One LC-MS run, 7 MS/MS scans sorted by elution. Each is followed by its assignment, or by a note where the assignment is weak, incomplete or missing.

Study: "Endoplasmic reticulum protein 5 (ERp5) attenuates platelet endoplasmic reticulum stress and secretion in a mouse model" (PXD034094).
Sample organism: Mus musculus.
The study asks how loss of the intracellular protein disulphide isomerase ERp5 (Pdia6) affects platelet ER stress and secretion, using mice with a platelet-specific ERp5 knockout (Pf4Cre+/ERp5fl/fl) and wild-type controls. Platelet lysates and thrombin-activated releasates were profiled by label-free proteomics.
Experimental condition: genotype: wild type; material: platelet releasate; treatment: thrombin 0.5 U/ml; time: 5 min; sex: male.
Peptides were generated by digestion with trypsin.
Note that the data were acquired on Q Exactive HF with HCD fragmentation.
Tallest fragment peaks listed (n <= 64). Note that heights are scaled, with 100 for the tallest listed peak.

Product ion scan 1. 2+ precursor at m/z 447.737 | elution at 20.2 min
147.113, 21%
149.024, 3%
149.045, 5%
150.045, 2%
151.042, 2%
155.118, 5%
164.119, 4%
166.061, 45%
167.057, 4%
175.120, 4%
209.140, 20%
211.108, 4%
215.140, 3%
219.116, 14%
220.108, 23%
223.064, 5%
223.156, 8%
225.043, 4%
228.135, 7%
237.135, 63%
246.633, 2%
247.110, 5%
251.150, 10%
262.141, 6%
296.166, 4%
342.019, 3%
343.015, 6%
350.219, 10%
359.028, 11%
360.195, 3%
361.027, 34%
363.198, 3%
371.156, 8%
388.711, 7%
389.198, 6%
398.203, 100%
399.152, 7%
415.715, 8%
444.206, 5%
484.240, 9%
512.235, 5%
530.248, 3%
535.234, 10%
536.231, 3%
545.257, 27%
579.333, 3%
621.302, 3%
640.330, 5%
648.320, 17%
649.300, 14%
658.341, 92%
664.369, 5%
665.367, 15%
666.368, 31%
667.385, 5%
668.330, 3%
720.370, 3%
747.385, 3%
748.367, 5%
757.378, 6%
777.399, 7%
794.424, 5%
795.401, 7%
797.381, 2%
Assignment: VHLTD[Dehydrated]AEK - weak / VHLTDAE[Dehydrated]K - very weak / VHLT[Dehydrated]DAEK - very weak
Assignments (first sequence):
- y1 +K, 147.113
- y4 +D[Dehydrated]AE, 444.206
- y5 +T, 545.257
- y6 +L, 658.341
- y7 +H, 795.401
- y7^2+, 398.203
- b2 +VH, 237.135
- b3 +L, 350.219
- b7, 748.367
- y6-H2O, 640.330
- y7-H2O^2+, 389.198
- a2, 209.140
- a7, 720.370
- internal LT, 215.140
- internal HL-CO, 223.156
- internal HL, 251.150
- internal TD[Dehydrated]AE, 399.152

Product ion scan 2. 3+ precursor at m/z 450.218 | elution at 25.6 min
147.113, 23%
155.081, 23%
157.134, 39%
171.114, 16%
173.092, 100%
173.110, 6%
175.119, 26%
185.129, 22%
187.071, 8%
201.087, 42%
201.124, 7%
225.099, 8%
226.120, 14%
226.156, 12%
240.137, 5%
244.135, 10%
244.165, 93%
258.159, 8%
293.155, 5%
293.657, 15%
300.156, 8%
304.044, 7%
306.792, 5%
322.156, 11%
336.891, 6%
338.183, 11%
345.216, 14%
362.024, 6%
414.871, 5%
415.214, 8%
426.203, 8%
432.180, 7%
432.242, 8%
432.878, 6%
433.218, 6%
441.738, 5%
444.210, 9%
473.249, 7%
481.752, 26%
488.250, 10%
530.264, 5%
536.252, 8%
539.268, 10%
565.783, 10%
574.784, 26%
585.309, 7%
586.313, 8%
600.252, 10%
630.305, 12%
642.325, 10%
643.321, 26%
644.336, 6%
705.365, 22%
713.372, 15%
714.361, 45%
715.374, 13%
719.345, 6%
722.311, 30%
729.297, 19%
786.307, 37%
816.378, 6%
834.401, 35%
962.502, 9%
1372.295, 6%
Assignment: AEADKESC[Carbamidomethyl]LTPK - very strong
Monoisotopic mass: 1347.6340 Da
Specificity: one end was not made by the enzyme
Assignments:
- y1 +K, 147.113
- y2 +P, 244.165
- y3 +T, 345.216
- y3^2+, 173.110
- y6 +SC[Carbamidomethyl]L, 705.365
- y7 +E, 834.401
- y8 +K, 962.502
- y8^2+, 481.752
- y9^2+ +D, 539.268
- y10^2+ +A, 574.784
- b2 +AE, 201.087
- y2-H2O, 226.156
- y9-H2O^2+, 530.264
- y10-H2O^2+, 565.783
- y11-H2O^2+, 630.305
- a2, 173.092
- p-H2O^3+, 444.210
- internal AD, 187.071

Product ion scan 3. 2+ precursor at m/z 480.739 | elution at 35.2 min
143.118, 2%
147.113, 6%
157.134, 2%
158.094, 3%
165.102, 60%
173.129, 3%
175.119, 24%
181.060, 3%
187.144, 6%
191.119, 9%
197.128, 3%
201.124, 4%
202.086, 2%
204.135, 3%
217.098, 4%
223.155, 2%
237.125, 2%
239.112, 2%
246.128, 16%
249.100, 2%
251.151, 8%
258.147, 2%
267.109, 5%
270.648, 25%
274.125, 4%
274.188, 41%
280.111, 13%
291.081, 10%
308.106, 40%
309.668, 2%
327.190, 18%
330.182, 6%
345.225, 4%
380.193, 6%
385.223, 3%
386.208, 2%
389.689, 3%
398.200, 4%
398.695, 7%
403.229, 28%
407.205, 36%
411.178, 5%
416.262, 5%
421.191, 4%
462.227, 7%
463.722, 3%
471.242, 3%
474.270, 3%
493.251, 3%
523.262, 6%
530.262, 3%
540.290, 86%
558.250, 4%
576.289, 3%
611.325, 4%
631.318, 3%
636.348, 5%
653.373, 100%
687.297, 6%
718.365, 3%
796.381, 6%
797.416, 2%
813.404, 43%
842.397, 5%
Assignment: FC[Carbamidomethyl]LIDHR - strong
Monoisotopic mass: 959.4647 Da
Specificity: one end was not made by the enzyme
Assignments:
- y1 +R, 175.119
- y4 +IDH, 540.290
- y4^2+, 270.648
- y5 +L, 653.373
- y5^2+, 327.190
- y6 +C[Carbamidomethyl], 813.404
- y6^2+, 407.205
- b2 +FC[Carbamidomethyl], 308.106
- b3 +L, 421.191
- y1-NH3, 158.094
- y4-NH3, 523.262
- y5-NH3, 636.348
- y6-NH3, 796.381
- y6-H2O^2+, 398.200
- y6-NH3^2+, 398.695
- a2, 280.111

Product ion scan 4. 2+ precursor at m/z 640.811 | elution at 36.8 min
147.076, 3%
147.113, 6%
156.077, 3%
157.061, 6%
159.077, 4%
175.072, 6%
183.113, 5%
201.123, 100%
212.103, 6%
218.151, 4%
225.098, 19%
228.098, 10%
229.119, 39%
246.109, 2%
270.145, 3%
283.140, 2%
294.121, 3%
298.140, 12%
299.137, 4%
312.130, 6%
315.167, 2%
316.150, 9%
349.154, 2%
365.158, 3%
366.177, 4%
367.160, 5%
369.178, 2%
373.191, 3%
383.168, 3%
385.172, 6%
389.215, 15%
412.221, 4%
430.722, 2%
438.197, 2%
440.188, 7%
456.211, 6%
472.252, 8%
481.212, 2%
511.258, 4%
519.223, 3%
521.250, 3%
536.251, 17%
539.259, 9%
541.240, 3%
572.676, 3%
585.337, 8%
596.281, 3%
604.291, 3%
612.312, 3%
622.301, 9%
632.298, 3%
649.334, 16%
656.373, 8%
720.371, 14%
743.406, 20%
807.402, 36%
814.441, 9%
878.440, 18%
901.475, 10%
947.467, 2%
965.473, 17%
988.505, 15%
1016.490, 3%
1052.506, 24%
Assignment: DLSSASAIM[Oxidation]GNAK - very strong
Monoisotopic mass: 1279.6078 Da
Specificity: one end was not made by the enzyme
Assignments:
- y1 +K, 147.113
- y2 +A, 218.151
- y4 +GN, 389.215
- y5 +M[Oxidation], 536.251
- y6 +I, 649.334
- y7 +A, 720.371
- y8 +S, 807.402
- y9 +A, 878.440
- y10 +S, 965.473
- y11 +S, 1052.506
- b2 +DL, 229.119
- b3 +S, 316.150
- y3-NH3, 315.167
- y5-CH4SO, 472.252
- y5-NH3, 519.223
- y6-CH4SO, 585.337
- y7-CH4SO, 656.373
- y8-CH4SO, 743.406
- y9-CH4SO, 814.441
- y9-H2O^2+, 430.722
- y10-CH4SO, 901.475
- y10-H2O, 947.467
- y11-CH4SO, 988.505
- b3-H2O, 298.140
- b4-H2O, 385.172
- b5-H2O, 456.211
- a2, 201.123
- internal SS-CO, 147.076
- internal SS-H2O, 157.061
- internal SA, 159.077
- internal SS, 175.072
- internal SSA-H2O, 228.098
- internal SSA, 246.109

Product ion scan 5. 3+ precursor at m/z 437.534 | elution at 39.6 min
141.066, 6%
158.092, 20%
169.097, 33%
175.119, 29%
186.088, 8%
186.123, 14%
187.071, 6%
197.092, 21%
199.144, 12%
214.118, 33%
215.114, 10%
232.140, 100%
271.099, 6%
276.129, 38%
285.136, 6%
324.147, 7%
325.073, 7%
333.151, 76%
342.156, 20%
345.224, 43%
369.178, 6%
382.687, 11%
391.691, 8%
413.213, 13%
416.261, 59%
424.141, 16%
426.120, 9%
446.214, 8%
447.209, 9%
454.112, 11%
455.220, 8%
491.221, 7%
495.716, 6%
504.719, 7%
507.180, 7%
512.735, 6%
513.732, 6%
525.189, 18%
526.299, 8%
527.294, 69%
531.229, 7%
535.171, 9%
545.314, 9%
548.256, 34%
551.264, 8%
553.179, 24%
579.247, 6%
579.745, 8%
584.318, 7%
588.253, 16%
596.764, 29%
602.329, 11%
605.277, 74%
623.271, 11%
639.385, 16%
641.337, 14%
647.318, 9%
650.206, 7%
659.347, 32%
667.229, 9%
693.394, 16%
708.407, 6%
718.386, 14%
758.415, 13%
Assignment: unknown

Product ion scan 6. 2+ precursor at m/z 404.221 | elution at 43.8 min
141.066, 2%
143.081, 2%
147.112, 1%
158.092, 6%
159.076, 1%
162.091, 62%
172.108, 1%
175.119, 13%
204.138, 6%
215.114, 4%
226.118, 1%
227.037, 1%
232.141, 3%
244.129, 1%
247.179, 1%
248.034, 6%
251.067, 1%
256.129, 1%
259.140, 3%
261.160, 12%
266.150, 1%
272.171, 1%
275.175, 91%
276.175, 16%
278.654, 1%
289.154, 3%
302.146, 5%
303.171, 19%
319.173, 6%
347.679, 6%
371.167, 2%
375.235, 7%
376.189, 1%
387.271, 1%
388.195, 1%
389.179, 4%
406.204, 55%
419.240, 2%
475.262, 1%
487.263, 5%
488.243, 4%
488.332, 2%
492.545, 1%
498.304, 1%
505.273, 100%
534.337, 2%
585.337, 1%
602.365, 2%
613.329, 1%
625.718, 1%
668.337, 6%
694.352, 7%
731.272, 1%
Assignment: [Delta:H(2)C(2)]-LYVSSGR - moderate
Assignments:
- y1 +R, 175.119
- y2 +G, 232.141
- y3 +S, 319.173
- y4 +S, 406.204
- y5 +V, 505.273
- y6 +Y, 668.337
- b2 +[Delta:H(2)C(2)]-LY, 303.171
- y1-NH3, 158.092
- y2-NH3, 215.114
- y3-NH3, 302.146
- y4-H2O, 388.195
- y4-NH3, 389.179
- y5-H2O, 487.263
- y5-NH3, 488.243
- a2, 275.175

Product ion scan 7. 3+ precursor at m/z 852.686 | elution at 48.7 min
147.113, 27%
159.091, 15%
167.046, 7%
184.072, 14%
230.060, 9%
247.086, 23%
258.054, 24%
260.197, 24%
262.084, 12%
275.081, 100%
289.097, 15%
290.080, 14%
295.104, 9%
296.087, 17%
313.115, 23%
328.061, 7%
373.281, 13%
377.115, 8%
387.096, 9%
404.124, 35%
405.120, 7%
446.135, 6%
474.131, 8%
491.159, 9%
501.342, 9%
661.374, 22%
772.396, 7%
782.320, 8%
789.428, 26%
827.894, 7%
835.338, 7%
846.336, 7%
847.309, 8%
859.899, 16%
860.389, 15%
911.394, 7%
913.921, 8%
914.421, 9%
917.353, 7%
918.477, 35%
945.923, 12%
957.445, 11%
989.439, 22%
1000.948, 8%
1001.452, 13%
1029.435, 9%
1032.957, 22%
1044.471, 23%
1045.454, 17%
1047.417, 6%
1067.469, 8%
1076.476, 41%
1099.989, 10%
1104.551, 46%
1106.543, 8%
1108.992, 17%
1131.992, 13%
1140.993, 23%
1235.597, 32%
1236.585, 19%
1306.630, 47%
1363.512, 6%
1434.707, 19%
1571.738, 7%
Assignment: NC[Carbamidomethyl]ESSSGDM[Oxidation]HQAMWEQC[Carbamidomethyl]QLLK with an M+1 precursor - strong
Monoisotopic mass: 2554.0345 Da
Assignments:
- y1 +K, 147.113
- y2 +L, 260.197
- y3 +L, 373.281
- y4 +Q, 501.342
- y5 +C[Carbamidomethyl], 661.374
- y6 +Q, 789.428
- y7 +E, 918.477
- y8 +W, 1104.551
- y9 +M, 1235.597
- y10 +A, 1306.630
- y11 +Q, 1434.707
- y12 +H, 1571.738
- y13^2+ +M[Oxidation], 859.899
- y15^2+ +GD, 945.923
- y16^2+ +S, 989.439
- y17^2+ +S, 1032.957
- y18^2+ +S, 1076.476
- y19^2+ +E, 1140.993
- b2 +NC[Carbamidomethyl], 275.081
- b3 +E, 404.124
- b4 +S, 491.159
- y6-NH3, 772.396
- y13-CH4SO^2+, 827.894
- y15-CH4SO^2+, 913.921
- y16-CH4SO^2+, 957.445
- y18-CH4SO^2+, 1044.471
- y18-H2O^2+, 1067.469
- y19-CH4SO^2+, 1108.992
- y19-H2O^2+, 1131.992
- b2-NH3, 258.054
- b3-NH3, 387.096
- b4-NH3, 474.131
- a2, 247.086
- p-H2O^3+, 846.336
- internal C[Carbamidomethyl]E-CO, 262.084
- internal QC[Carbamidomethyl], 289.097
- internal C[Carbamidomethyl]E, 290.080
- internal C[Carbamidomethyl]ES, 377.115
- imm W, 159.091
- y15-CH4SO^2+ 13C, 914.421